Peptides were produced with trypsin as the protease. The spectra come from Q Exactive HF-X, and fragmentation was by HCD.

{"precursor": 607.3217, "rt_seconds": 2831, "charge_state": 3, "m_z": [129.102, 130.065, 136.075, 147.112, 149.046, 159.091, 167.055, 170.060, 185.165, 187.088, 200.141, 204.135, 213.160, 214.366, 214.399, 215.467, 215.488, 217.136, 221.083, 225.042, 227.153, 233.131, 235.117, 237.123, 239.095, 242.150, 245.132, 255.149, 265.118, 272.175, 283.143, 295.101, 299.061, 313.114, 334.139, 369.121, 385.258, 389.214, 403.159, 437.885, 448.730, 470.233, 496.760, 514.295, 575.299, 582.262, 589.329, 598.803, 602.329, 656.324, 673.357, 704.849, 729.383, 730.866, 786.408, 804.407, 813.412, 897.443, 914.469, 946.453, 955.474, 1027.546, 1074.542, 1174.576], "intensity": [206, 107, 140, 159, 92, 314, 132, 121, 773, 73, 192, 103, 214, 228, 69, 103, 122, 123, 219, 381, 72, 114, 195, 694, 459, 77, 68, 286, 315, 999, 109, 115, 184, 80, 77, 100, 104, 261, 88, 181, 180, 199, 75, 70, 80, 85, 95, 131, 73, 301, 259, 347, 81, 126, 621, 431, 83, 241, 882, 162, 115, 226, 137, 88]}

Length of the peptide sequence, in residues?
17 residues in total.

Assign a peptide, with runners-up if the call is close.
VIFDASIKDTQNVGQGK
Posterior probability: 99%

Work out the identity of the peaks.
129.102 is y1-H2O, 147.112 is y1, 185.165 is a2, 204.135 is y2, 213.160 is b2, 334.139 is int. FDA, 389.214 is y4, 602.329 is y6, 673.357 is y13++, 730.866 is y14++, 804.407 is y15++, 813.412 is y8-H2O, 946.453 is y9, 1074.542 is y10

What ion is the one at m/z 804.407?
The peak at m/z 804.407 belongs to y15++, i.e. the last 15 residues (FDASIKDTQNVGQGK), charge 2+.